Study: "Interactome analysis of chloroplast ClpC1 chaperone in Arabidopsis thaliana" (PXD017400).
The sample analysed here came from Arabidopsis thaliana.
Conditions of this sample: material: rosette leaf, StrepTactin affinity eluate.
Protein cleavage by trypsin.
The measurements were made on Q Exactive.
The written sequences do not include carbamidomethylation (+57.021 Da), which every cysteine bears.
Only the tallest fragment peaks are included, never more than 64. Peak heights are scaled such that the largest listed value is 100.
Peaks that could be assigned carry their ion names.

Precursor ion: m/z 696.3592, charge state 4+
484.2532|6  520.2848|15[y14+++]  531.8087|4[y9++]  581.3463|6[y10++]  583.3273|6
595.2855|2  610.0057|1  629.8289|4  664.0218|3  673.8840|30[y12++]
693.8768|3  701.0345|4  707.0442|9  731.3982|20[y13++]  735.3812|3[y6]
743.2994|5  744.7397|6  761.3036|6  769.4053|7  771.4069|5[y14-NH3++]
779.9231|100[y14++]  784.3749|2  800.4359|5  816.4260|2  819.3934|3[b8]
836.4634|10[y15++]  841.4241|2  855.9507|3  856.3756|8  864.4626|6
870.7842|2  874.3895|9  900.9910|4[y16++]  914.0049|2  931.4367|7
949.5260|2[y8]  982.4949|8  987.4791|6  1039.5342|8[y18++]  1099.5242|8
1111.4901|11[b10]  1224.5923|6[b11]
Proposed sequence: SSSSVEKNYELPDGQVITIGAERFR (0.90)
Precursor error: +5.2 ppm
Matched intensity: 63%
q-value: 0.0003
From protein: Actin-7 (ACT7, P53492)
Taxon: Arabidopsis thaliana
Residues the ladder does not order: S1-K7, G14-Q15, T18-I19, G20-R25